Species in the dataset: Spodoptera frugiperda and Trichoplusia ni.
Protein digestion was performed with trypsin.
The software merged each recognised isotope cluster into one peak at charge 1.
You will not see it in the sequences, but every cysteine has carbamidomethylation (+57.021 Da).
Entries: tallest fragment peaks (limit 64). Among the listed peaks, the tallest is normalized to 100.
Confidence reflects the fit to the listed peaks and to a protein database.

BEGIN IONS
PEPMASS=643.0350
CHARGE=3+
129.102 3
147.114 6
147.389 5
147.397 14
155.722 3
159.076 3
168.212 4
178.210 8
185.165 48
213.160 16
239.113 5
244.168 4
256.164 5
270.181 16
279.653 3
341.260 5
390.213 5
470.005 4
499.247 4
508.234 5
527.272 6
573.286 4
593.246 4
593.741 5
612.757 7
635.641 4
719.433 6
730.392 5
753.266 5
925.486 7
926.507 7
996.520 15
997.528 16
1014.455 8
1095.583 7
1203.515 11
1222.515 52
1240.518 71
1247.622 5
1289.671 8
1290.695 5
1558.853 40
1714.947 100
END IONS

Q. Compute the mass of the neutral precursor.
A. The calculation (m/z − 1.00728) × 3 returns 1926.083 Da.

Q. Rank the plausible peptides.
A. IVGVVGIGHVAGIVEHWGK (0.99)

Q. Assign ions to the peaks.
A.
- y1+, 147.114
- y3+, 390.213
- y4+, 527.272
- y8+, 925.486
- y9+, 996.520
- y10+, 1095.583
- y12+, 1289.671
- y14++, 730.392
- y15+, 1558.853
- y17+, 1714.947
- b2+, 213.160
- b3+, 270.181
- y1-H2O+, 129.102
- a2+, 185.165
- int(VGV), 256.164
- y9+ iso1, 997.528

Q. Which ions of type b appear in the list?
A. b2 and b3.

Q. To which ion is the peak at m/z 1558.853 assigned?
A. m/z: 1558.853 | Ion: y15+ | Description: the last 15 residues (VGIGHVAGIVEHWGK), charge 1+